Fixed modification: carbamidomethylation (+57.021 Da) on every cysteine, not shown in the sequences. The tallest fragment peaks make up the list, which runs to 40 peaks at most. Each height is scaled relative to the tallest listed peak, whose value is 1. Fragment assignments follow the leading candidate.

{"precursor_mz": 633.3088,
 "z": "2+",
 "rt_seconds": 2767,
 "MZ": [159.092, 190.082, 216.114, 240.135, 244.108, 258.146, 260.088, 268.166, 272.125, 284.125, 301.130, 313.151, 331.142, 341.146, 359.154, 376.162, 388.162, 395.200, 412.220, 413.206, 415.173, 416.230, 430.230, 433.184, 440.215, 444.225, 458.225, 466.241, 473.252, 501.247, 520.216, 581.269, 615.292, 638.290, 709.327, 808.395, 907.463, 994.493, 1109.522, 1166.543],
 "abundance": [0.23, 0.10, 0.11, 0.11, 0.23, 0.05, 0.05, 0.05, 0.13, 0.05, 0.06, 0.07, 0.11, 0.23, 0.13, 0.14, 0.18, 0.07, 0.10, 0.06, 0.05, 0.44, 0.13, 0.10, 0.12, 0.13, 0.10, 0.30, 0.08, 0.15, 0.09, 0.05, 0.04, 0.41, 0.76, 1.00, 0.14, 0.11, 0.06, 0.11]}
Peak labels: y3 +YGR at 395.200, y4 +A at 466.241, y5 +D at 581.269, y6 +G at 638.290, y7 +A at 709.327, y8 +V at 808.395, y9 +V at 907.463, y10 +S at 994.493, y11 +D at 1109.522, y12 +G at 1166.543, b3 +VGD at 272.125, b4 +S at 359.154, b5 +V at 458.225, b4-18 at 341.146, b5-18 at 440.215, a5 at 430.230, internal-GDS at 260.088
Suggested sequence: VGDSVVAGDAYGR (firm)
Modifications: none; Theoretical neutral mass: 1264.6048 Da; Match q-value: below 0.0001; Source protein: Translation initiation factor IF-2 (infB, P9WKK1); Position in protein: 605-617; Measured neutral mass: 1264.603 Da; Residues the ladder does not order: Y11-R13

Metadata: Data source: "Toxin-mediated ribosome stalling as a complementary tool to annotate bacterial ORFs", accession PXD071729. Source organism: Mycobacterium tuberculosis H37Rv. Digest: trypsin. Mass spectrometer: Orbitrap Eclipse.